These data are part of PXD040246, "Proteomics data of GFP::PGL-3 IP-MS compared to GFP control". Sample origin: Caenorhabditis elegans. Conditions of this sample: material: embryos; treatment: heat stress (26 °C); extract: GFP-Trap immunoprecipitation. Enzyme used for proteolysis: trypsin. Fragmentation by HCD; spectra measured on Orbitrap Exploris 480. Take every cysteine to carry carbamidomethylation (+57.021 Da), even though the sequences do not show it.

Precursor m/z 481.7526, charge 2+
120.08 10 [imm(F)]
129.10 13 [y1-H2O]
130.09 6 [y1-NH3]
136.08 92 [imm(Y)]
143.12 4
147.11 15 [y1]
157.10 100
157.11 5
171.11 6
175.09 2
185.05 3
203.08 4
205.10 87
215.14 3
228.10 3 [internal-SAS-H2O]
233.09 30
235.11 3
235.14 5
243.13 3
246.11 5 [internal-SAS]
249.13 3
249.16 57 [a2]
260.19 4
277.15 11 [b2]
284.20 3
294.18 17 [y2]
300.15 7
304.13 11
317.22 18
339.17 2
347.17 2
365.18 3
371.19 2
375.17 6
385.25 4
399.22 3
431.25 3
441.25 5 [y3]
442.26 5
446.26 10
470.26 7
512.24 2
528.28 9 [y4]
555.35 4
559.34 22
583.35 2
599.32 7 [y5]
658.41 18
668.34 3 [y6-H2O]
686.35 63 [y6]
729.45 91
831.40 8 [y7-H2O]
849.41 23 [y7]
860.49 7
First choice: LYSASFFK (almost certain)
PTMs: none
Calculated mass: 961.4909 Da
Precursor mass error: -0.3 ppm
Matched intensity: 41%
Bond coverage: 7 of 7
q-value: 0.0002
From protein: F-box domain-containing protein (pes-2.1, G5ECQ5)
Position in protein: 185-192
Taxon: Caenorhabditis elegans
Order taken from the database: none